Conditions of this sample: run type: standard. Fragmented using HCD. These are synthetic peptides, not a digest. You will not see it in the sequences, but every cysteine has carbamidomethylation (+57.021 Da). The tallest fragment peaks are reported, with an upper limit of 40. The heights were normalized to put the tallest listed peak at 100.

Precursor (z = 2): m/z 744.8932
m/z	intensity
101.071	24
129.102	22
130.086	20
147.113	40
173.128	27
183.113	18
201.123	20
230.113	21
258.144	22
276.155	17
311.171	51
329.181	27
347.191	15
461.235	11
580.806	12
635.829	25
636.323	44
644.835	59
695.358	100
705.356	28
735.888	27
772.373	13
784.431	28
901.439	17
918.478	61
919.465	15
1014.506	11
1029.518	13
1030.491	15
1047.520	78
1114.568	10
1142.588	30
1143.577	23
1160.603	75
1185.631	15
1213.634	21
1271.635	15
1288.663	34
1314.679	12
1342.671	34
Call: VTQLEGRPFNAEK - 0.99
Modifications: none
Formula: C65H105N19O21
Error: -0.9 ppm
Matched intensity: 94%
Measured neutral mass: 1487.772 Da
Order not fixed by the main ion series: G6-R7, P8-F9
Peaks accounted for: 101.071 = Imm-Q; 129.102 = y1-H2O; 130.086 = y1-NH3; 147.113 = y1; 173.128 = a2; 183.113 = b2-H2O; 201.123 = b2; 230.113 = int. TQ; 258.144 = y2-H2O; 276.155 = y2; 311.171 = b3-H2O; 329.181 = b3; 347.191 = y3; 461.235 = y4; 580.806 = y10++; 635.829 = y11-H2O++; 636.323 = y11-NH3++; 644.835 = y11++; 695.358 = y12++; 705.356 = y6; 735.888 = prec-H2O++; 784.431 = b7; 918.478 = y8; 1029.518 = y9-H2O; 1030.491 = y9-NH3; 1047.520 = y9; 1142.588 = b10; 1143.577 = y10-NH3; 1160.603 = y10; 1185.631 = a11; 1213.634 = b11; 1271.635 = y11-NH3; 1288.663 = y11; 1314.679 = a12; 1342.671 = b12